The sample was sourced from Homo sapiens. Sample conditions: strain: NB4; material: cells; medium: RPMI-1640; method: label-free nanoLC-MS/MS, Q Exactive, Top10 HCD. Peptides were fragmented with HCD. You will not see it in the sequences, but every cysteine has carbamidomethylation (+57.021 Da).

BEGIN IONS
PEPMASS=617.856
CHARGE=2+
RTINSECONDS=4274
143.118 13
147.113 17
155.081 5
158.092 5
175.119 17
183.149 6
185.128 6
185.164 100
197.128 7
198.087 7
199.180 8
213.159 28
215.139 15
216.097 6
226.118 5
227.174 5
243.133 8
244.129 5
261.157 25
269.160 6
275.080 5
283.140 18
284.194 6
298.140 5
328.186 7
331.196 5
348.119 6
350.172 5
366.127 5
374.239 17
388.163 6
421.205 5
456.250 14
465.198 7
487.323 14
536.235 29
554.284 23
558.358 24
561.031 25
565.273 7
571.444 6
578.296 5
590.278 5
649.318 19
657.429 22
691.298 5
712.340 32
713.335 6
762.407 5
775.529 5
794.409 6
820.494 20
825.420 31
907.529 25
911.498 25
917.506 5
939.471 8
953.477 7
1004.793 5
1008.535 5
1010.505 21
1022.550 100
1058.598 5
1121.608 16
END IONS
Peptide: LVDSYVAIINK [high]
Formula: C57H95N13O17
Calculated monoisotopic mass: 1233.6969 Da
Bond coverage: 10 of 10
Protein: Dynamin-2 (DNM2, P50570)
Residues: 659-669
Species: Homo sapiens
Observed mass: 1233.697 Da
Peak annotations:
y1	147.113
int. AI	185.128
a2	185.164
int. II-CO	199.180
b2	213.159
int. II	227.174
y2-NH3	244.129
y2	261.157
int. VAI	284.194
b3	328.186
int. DSY-H2O	348.119
int. SYV	350.172
int. DSY	366.127
y3	374.239
int. SYVA	421.205
int. VDSY	465.198
y4	487.323
y5	558.358
y6	657.429
y7	820.494
y8	907.529
y9	1022.550
y10	1121.608